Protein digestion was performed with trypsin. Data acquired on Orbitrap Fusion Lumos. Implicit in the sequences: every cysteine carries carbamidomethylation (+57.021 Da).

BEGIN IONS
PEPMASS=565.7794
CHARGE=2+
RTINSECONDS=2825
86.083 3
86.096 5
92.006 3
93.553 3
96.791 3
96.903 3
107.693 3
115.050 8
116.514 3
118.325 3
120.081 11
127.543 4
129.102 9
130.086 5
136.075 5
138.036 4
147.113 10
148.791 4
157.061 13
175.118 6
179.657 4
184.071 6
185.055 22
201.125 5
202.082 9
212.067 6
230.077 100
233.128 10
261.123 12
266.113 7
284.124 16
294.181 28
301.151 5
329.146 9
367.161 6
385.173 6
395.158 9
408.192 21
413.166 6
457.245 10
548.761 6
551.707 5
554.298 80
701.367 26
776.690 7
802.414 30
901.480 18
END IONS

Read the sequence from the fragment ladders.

The precursor, m/z 565.7794 with charge state 2+, has neutral mass 1129.544 Da.

y series from the C-terminal end, starting value H2O + H+ (19.018):
y1 147.113: +128.095 = K
y2 294.181: +147.068 = F
y3 457.245: +163.064 = Y
y4 554.298: +97.053 = P
y5 701.367: +147.069 = F
y6 802.414: +101.047 = T
y7 901.480: +99.066 = V
Whole peptide (MH+) minus the last y ion: 229.07 = a gap, perhaps D + N

The b-ion series, read from the N-terminus, with a start of 1.007 (one proton):
b2 230.077: +229.070 = a gap, perhaps D + N
b3 329.146: +99.069 = V

What the steps support is (229.070 Da)VTFPYFK; they leave the rest open.

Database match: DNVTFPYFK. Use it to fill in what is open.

229.070 Da is DN, whose residues add up to 229.070.
Its calculated mass is 1129.544 Da, and the precursor gives 1129.544.

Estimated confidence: almost certain, 99%
Explained peaks:
230.077: b(2)
554.298: y(4)
802.414: y(6)
294.181: y(2)
701.367: y(5)
408.192: FPY internal
901.480: y(7)
261.123: PY internal
120.081: Imm-F
457.245: y(3)
147.113: y(1)
233.128: PY-CO internal
329.146: b(3)
202.082: a(2)
129.102: y(1)-H2O
413.166: b(4)-NH3
212.067: b(2)-H2O
130.086: y(1)-NH3
136.075: Imm-Y
301.151: a(3)
201.125: VT internal